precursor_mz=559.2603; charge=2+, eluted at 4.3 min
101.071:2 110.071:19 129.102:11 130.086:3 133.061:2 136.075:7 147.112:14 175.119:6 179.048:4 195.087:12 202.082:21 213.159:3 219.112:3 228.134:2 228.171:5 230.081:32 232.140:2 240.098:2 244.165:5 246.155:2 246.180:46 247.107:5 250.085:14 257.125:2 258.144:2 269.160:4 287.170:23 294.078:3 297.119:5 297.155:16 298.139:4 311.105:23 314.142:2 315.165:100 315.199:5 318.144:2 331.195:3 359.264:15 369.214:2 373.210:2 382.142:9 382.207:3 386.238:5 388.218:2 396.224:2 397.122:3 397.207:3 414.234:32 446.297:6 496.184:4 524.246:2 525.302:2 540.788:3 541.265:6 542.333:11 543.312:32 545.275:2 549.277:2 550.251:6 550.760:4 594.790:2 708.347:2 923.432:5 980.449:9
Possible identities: {"HGSQYNAQGR": 0.80}
Fragment matches: 110.071 = immonium H, 195.087 = b2, 980.449 = y9, 136.075 = immonium Y, 550.251 = parent-H2O²⁺, 175.119 = y1, 923.432 = y8, 545.275 = y5, 101.071 = immonium Q, 708.347 = y6, 232.140 = y2

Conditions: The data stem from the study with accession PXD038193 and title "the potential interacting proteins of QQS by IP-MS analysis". The sample under study is from Arabidopsis thaliana. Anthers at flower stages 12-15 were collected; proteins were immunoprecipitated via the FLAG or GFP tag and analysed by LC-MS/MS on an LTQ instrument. Recorded for this sample: material: anthers; time: flower stage 12-15; genotype: QQS overexpression (35S:QQS-GFP); extract: anti-GFP immunoprecipitation. Enzyme used for proteolysis: trypsin. Instrument used: LTQ. Fragmentation used: HCD.